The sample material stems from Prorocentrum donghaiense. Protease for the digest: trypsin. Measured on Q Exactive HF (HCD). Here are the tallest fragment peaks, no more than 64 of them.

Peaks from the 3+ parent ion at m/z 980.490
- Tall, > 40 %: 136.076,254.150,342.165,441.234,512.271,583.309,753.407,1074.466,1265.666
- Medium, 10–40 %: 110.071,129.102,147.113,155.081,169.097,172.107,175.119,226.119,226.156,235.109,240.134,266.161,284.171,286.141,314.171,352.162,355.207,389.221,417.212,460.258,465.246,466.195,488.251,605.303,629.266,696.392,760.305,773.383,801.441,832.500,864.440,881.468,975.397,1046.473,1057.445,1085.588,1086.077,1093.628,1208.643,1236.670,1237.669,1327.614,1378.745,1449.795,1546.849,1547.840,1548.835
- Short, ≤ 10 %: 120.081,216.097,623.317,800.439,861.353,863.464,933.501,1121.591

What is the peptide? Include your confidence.
VDHNYMTNVPGVYAIGDIVQGPMLAHK
Chance of being right: 99%

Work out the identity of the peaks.
immonium H: 110.071
y1-H2O: 129.102
immonium Y: 136.076
y1: 147.113
internal PG: 155.081
internal TN: 216.097
internal YA: 235.109
internal VPG: 254.150
y2-H2O: 266.161
y2: 284.171
internal IGD: 286.141
b3: 352.162
y3: 355.207
internal PGVY: 417.212
y8++: 441.234
internal PGVYA: 488.251
b5: 629.266
y6: 696.392
y7: 753.407
b6: 760.305
b7: 861.353
y8-NH3: 864.440
y8: 881.468
y18++: 933.501
b8: 975.397
a9: 1046.473
b9-NH3: 1057.445
b9: 1074.466
y10: 1093.628
y11: 1208.643
y12: 1265.666
b12: 1327.614
y13: 1378.745
y14: 1449.795

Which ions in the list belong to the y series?
y1, y2, y3, y6, y7, y8, y10, y11, y12, y13, y14 and y18.